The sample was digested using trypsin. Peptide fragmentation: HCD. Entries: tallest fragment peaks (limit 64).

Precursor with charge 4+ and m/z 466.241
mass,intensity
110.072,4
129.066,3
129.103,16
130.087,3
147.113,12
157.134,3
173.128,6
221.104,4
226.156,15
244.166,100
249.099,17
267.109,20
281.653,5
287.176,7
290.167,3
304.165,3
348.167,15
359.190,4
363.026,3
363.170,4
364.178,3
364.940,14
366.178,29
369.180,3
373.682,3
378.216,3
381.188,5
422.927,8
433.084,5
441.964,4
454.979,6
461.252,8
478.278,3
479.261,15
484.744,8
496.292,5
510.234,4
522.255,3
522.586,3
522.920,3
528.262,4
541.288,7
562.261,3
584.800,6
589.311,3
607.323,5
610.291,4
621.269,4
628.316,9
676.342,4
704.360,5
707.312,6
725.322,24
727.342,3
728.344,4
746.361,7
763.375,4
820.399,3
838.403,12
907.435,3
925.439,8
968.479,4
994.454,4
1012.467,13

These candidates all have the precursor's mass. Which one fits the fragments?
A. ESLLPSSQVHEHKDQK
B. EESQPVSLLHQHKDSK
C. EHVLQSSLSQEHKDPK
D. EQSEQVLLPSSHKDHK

The peptide is EHVLQSSLSQEHKDPK (C). Number of matched b and y ions: 1 for A, 1 for B, 13 for C and 2 for D.

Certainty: confident, 99%
Ion assignments:
y1 147.113
y2 244.166
y3 359.190
y8 968.479
y8 2+ 484.744
y9 2+ 541.288
y10 2+ 584.800
y11 2+ 628.316
b2 267.109
b3 366.178
b4 479.261
b5 607.323
b5 2+ 304.165
y1-H2O 129.103
y1-NH3 130.087
y2-H2O 226.156
b2-H2O 249.099
b3-H2O 348.167
b4-H2O 461.252
b5-H2O 589.311
b6-H2O 676.342
b7-H2O 763.375
internal HKD 381.188
internal HVLQ 478.278
internal EHKD 510.234
immonium H 110.072